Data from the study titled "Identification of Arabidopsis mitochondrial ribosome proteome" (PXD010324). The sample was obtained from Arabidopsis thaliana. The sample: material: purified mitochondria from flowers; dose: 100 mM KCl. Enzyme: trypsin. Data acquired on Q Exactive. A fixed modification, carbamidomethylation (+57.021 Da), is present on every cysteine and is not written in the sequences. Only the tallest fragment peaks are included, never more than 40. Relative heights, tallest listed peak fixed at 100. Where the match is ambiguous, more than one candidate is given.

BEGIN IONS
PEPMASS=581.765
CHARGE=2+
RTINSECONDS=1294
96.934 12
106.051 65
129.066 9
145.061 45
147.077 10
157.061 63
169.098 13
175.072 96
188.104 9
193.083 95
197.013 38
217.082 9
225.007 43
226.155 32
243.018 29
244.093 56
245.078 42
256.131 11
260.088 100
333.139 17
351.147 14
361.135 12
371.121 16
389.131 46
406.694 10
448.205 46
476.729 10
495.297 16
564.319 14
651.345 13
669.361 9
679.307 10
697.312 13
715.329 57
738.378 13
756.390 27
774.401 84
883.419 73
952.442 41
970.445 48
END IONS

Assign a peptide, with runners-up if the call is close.
SGDEPKTPASSS
Estimated probability: 99%
Also possible: none close

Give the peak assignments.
{"y1": 106.05, "b2": 145.06, "PA internal": 169.10, "y2-H2O": 175.07, "y2": 193.08, "DE-CO internal": 217.08, "PK internal": 226.16, "DE internal": 245.08, "PAS internal": 256.13, "b3": 260.09, "y4-H2O": 333.14, "a4": 361.14, "b4-H2O": 371.12, "b4": 389.13, "b8++": 406.69, "y5": 448.21, "PKTPA internal": 495.30, "b7-H2O": 697.31, "b7": 715.33, "y8-H2O": 756.39, "y8": 774.40, "b9": 883.42, "b10-H2O": 952.44, "b10": 970.45}

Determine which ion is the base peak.
The peak at m/z 260.088 is b3: the first 3 residues (SGD), charge 1+.

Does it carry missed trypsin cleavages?
The chain stayed uncut after K6, which makes 1.

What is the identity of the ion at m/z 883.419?
The peak at m/z 883.419 is b9: the first 9 residues (SGDEPKTPA), charge 1+.